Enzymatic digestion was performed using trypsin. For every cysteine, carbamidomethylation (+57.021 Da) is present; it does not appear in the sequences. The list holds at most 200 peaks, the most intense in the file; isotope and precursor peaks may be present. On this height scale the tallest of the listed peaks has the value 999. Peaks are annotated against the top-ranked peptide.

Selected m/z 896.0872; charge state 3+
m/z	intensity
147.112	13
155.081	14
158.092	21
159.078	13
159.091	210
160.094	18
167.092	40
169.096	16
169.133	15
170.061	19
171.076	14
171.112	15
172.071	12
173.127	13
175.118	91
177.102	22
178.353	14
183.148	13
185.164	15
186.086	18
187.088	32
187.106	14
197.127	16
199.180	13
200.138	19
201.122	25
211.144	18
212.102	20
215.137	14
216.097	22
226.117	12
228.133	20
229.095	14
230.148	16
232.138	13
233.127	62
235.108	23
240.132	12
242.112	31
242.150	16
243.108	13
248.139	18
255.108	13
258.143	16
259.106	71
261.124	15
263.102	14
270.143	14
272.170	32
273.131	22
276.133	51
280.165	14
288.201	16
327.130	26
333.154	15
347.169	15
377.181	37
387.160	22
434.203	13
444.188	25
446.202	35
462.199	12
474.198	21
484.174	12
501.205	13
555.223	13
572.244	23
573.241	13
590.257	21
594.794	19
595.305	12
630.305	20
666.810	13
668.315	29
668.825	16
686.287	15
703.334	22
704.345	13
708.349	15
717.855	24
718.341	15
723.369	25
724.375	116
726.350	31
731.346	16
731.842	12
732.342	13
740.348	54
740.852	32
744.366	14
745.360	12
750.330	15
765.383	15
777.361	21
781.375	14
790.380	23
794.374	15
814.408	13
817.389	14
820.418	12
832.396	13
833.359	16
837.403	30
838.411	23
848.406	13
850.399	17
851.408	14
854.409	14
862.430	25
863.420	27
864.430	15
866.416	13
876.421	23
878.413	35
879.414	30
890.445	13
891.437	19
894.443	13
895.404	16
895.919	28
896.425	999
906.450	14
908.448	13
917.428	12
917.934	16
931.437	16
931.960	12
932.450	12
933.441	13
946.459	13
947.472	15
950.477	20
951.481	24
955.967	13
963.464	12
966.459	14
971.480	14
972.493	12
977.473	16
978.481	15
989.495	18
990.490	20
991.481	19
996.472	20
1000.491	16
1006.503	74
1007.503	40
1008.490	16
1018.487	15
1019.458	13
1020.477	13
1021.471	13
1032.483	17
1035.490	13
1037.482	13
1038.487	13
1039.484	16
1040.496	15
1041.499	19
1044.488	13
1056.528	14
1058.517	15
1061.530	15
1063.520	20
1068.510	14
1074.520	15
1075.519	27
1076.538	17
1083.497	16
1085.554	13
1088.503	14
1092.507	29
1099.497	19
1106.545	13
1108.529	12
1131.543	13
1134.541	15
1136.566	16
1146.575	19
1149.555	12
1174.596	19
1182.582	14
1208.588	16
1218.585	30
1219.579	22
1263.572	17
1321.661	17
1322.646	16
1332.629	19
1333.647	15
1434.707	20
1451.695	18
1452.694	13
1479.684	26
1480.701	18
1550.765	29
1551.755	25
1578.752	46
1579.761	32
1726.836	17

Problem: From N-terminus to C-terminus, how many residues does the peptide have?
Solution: The peptide is 25 residues long.

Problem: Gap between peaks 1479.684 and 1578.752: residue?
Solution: A difference of 99.068 is observed; it matches valine (V), residue mass 99.068.

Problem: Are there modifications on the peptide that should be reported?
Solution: None.

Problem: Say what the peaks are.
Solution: 159.091 imm. W, 160.094 imm. W M+1, 186.086 int(GAG), 216.097 int(SGA), 242.112 b3, 243.108 int(AGN), 276.133 y2, 327.130 int(PDN), 333.154 int(FGQ), 387.160 b4-H2O, 434.203 a5, 444.188 b5-H2O, 446.202 int(PYGQ), 462.199 b5, 474.198 int(PDNF), 572.244 b6-H2O, 590.257 b6, 666.810 b12++, 703.334 b7, 731.346 b13-H2O++, 731.842 b13-H2O++ M+1, 732.342 b13-H2O++ M+2, 740.348 b13++, 740.852 b13++ M+1, 781.375 b14-NH3++, 832.396 b8-H2O, 850.399 b8, 851.408 b8 M+1, 854.409 b15-H2O++, 863.420 b15++, 955.967 b17++, 989.495 b9-NH3, 990.490 b18-H2O++, 1006.503 b9, 1007.503 b9 M+1, 1019.458 b19-NH3++, 1063.520 b20++, 1083.497 b21-NH3++, 1085.554 b10-H2O, 1218.585 b11, 1219.579 b11 M+1, 1332.629 b12, 1451.695 a13, 1452.694 a13 M+1, 1479.684 b13, 1550.765 a14, 1551.755 a14 M+1, 1578.752 b14, 1579.761 b14 M+1

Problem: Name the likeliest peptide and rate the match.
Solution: SGPYGQIFRPDNFVFGQSGAGNNWA 99%

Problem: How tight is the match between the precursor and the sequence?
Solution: Since the calculated m/z is 896.0860, the error works out to +1.4 ppm.

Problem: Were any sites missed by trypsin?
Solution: None present.

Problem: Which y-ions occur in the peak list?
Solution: y2.